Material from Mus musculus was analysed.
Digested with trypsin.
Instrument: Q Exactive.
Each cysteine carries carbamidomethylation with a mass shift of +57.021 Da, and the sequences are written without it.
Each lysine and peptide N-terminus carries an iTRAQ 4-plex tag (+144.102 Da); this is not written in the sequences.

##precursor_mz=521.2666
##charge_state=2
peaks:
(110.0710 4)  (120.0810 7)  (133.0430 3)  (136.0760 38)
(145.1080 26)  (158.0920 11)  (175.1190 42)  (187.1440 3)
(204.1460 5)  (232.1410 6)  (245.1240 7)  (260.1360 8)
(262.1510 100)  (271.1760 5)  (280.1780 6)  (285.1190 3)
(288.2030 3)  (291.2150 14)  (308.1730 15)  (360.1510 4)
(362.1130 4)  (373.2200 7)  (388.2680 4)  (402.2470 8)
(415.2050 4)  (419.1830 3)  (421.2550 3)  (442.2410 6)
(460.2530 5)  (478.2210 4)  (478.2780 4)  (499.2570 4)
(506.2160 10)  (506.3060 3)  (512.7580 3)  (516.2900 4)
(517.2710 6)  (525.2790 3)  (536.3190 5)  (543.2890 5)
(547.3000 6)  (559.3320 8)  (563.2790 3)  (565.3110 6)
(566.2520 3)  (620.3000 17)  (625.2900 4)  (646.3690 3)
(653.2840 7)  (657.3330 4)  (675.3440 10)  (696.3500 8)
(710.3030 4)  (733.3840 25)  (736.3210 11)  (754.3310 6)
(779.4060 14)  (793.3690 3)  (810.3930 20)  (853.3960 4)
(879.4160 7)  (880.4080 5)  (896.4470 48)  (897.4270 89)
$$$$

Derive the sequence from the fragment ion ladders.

At charge 2+, a precursor m/z of 521.2666 gives a neutral mass of 1040.519 Da.

The y ladder begins at 19.018 (water plus a proton) and is read from the C-terminus:
y1 175.1190: +156.1012 = R
y2 288.2030: +113.0840 = L/I
y4 536.3190: +248.1160 = a gap, perhaps F + T
y5 696.3500: +160.0310 = C(+57.02)
y6 810.3930: +114.0430 = N
From the last y ion to the whole peptide (MH+): 231.13 = S with the terminal +144.10

b ladder, starting at 1.007 for a proton, read from the N-terminus:
b1 232.1410: +231.1337 = S with the terminal +144.10
b3 506.2160: +274.0750 = a gap, perhaps C(+57.02) + N
b4 653.2840: +147.0680 = F
b5 754.3310: +101.0470 = T
Going from the last b ion to the whole peptide (MH+ minus water): 269.18 = a gap, perhaps L/I + R

The peptide matched here is SNCFTIR; its mass is calculated as 1040.519 Da. Telling L from I takes more than these masses.

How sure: very strong
Fragment annotation:
imm F 120.0810
imm C(cam) 133.0430
whole tag 145.1080
y1-NH3 158.0920
y1 175.1190
a1 204.1460
b1 232.1410
y2-NH3 271.1760
y2 288.2030
a3 478.2210
b3 506.2160
prec-NH3++ 512.7580
y4 536.3190
a4 625.2900
b4 653.2840
y5 696.3500
b5-H2O 736.3210
b5 754.3310
y6-NH3 793.3690
y6 810.3930